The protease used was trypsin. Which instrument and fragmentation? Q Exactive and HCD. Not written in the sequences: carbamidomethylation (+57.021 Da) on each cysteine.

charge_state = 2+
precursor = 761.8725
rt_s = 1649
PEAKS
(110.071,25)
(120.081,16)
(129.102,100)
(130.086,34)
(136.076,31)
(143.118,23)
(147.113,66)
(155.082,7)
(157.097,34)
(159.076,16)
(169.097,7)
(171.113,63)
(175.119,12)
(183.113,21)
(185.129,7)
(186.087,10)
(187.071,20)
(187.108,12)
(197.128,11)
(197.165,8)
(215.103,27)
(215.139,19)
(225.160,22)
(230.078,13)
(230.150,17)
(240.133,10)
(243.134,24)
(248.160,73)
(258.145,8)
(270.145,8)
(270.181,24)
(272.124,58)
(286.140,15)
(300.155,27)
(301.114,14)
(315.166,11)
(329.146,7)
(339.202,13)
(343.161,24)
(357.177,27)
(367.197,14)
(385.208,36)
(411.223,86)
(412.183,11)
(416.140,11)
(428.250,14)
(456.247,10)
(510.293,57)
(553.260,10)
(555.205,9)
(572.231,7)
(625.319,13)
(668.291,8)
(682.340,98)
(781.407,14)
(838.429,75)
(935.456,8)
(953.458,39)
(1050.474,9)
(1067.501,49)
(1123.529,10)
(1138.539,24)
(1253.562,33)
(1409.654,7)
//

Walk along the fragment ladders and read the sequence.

The neutral mass is 1521.730 Da for the 2+ precursor at m/z 761.8725.

y ions, from the C-terminus, starting at water plus a proton (19.018):
y1 147.113: +128.095 = K
y2 248.160: +101.047 = T
y3 411.223: +163.063 = Y
y4 510.293: +99.070 = V
y5 625.319: +115.026 = D
y6 682.340: +57.021 = G
y7 781.407: +99.067 = V
y8 838.429: +57.022 = G
y9 953.458: +115.029 = perhaps D
y10 1067.501: +114.043 = N
y11 1138.539: +71.038 = A
y12 1253.562: +115.023 = D
y ion 1409.654: +156.092 = possibly R, or G + V
Spacing between the final y ion and MH+: 113.08 = L/I

For the b series, read from the N-terminus and start from a proton (1.007):
b2 171.113: +170.106 = possibly A + V, or G + L/I
b3 270.181: +99.068 = V
b4 385.208: +115.027 = D
b5 456.247: +71.039 = A

From b 171.113, y 1409.654 and the neutral mass: 57.02 = G

Partial sequence: LGVDAN[gap 115.029]GVGDVYTK. Each L may be isoleucine.

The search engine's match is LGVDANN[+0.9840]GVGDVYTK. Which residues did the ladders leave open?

115.029 Da is N[+0.9840], whose residues add up to 115.027.
Its calculated mass is 1521.731 Da, and the precursor gives 1521.730.

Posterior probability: 99%
Peak identities:
m/z 147.113: y1
m/z 248.160: y2
m/z 411.223: y3
m/z 510.293: y4
m/z 625.319: y5
m/z 682.340: y6
m/z 781.407: y7
m/z 838.429: y8
m/z 953.458: y9
m/z 1067.501: y10
m/z 1138.539: y11
m/z 1253.562: y12
m/z 1409.654: y14
m/z 171.113: b2
m/z 270.181: b3
m/z 385.208: b4
m/z 456.247: b5
m/z 129.102: y1-H2O
m/z 130.086: y1-NH3
m/z 230.150: y2-H2O
m/z 1050.474: y10-NH3
m/z 367.197: b4-H2O
m/z 553.260: b6-NH3
m/z 668.291: b7-NH3
m/z 143.118: a2
m/z 428.250: a5
m/z 157.097: GV internal
m/z 159.076: DA-CO internal
m/z 186.087: AN internal
m/z 187.071: DA internal
m/z 187.108: VD-CO internal
m/z 215.103: VD internal
m/z 230.078: NN[+0.9840] internal
m/z 272.124: GVD internal
m/z 286.140: VDA internal
m/z 301.114: DAN internal
m/z 329.146: N[+0.9840]GVG internal
m/z 343.161: GVDA internal
m/z 416.140: DANN[+0.9840] internal
m/z 136.076: imm(Y)